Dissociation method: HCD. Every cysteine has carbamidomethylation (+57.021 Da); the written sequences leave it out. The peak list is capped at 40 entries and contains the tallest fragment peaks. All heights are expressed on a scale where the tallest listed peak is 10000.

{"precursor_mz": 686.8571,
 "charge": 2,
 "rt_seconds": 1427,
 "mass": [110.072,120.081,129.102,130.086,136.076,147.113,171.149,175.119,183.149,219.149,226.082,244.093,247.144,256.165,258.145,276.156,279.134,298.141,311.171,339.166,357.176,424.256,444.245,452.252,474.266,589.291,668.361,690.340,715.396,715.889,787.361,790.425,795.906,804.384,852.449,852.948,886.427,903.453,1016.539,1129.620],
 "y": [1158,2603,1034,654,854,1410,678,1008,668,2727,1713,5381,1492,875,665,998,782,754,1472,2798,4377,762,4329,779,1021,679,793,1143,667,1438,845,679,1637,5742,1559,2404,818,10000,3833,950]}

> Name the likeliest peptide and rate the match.
- ENLIVNTDELGR [near certain]

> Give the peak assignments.
175.119: y1
474.266: y4
589.291: y5
690.340: y6
804.384: y7
903.453: y8
1016.539: y9
1129.620: y10
244.093: b2
357.176: b3
787.361: y7-NH3
886.427: y8-NH3
226.082: b2-H2O
339.166: b3-H2O
452.252: b4-H2O